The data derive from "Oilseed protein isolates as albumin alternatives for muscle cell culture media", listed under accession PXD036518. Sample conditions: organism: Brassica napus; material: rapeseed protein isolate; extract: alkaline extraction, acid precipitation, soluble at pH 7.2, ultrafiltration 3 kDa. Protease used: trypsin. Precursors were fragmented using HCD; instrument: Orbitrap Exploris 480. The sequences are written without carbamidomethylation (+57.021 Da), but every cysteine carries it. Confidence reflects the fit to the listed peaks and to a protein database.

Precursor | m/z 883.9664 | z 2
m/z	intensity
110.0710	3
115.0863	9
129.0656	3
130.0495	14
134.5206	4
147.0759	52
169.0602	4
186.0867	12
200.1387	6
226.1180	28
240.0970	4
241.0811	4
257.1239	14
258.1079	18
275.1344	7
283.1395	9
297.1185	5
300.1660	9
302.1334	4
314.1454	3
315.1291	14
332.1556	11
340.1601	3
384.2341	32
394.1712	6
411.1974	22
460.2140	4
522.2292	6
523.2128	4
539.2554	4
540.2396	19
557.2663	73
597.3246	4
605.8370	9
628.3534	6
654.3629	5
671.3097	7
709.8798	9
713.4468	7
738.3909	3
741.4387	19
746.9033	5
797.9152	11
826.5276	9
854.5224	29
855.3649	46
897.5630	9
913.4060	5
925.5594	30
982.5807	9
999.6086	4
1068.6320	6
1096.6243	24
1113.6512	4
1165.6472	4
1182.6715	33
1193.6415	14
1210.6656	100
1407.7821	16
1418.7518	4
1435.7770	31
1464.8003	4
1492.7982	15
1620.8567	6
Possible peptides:
1. NLRPFLLAGNNPQGQQ | 50%
2. NLRPFLIAGNNPQGQQ | 50%
Mass alone cannot separate the I and L versions.
Measured neutral mass: 1765.918 Da
Fragment matches (top candidate): y1-H2O (129.0656) | y1-NH3 (130.0495) | y1 (147.0759) | QG internal (186.0867) | a2 (200.1387) | PQ internal (226.1180) | y2-H2O (257.1239) | y2-NH3 (258.1079) | y2 (275.1344) | PQG internal (283.1395) | y3-H2O (314.1454) | y3-NH3 (315.1291) | y3 (332.1556) | NPQ internal (340.1601) | b3 (384.2341) | PQGQ internal (411.1974) | y4 (460.2140) | y5-NH3 (540.2396) | y5 (557.2663) | b11-NH3(2+) (597.3246) | b11(2+) (605.8370) | b5 (628.3534) | b12(2+) (654.3629) | y6 (671.3097) | b13-NH3(2+) (709.8798) | a6 (713.4468) | b14-NH3(2+) (738.3909) | b6 (741.4387) | b14(2+) (746.9033) | a7 (826.5276) | b7 (854.5224) | a8 (897.5630) | y9 (913.4060) | b8 (925.5594) | b9 (982.5807) | a10 (1068.6320) | b10 (1096.6243) | a11 (1182.6715) | b11-NH3 (1193.6415) | b11 (1210.6656) | a13 (1407.7821) | b13-NH3 (1418.7518) | b13 (1435.7770) | a14 (1464.8003) | b14 (1492.7982) | b15 (1620.8567)